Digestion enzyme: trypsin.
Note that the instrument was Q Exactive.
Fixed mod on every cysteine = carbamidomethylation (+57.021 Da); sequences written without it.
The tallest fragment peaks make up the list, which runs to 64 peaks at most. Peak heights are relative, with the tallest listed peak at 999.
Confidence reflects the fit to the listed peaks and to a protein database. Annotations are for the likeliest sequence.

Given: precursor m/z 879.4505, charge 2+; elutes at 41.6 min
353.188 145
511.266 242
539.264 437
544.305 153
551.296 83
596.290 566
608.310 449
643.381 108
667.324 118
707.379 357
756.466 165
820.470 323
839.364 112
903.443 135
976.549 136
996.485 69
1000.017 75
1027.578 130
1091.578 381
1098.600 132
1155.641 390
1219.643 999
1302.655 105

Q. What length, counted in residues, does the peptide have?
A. 18 residues.

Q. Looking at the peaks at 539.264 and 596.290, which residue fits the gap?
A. With a residue mass of 57.021, glycine (G) matches the gap of 57.026.

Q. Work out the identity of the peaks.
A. y13+ at 1219.643 | b6+ at 596.290 | y6+ at 608.310 | b5+ at 539.264 | y13-CH4SO+ at 1155.641 | y11+ at 1091.578 | y7+ at 707.379 | y8+ at 820.470 | a5+ at 511.266 | y8-CH4SO+ at 756.466 | b4+ at 353.188 | y10+ at 976.549 | y11-CH4SO+ at 1027.578 | b7+ at 667.324 | b9+ at 839.364 | y7-CH4SO+ at 643.381 | y5+ at 551.296

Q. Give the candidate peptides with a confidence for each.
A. [-17.0265]-QIAGWGADGVIVGSAM[+15.9949]VK
Match probability: 99%

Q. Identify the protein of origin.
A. Tryptophan synthase alpha chain, chloroplastic (TSA1, Q42529), residues 268 to 285 (shared; other genes: 2).

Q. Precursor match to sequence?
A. +2.6 ppm, based on a calculated m/z of 879.4482.

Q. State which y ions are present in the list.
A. y5, y6, y7, y8, y10, y11 and y13.

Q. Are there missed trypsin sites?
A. No site was missed.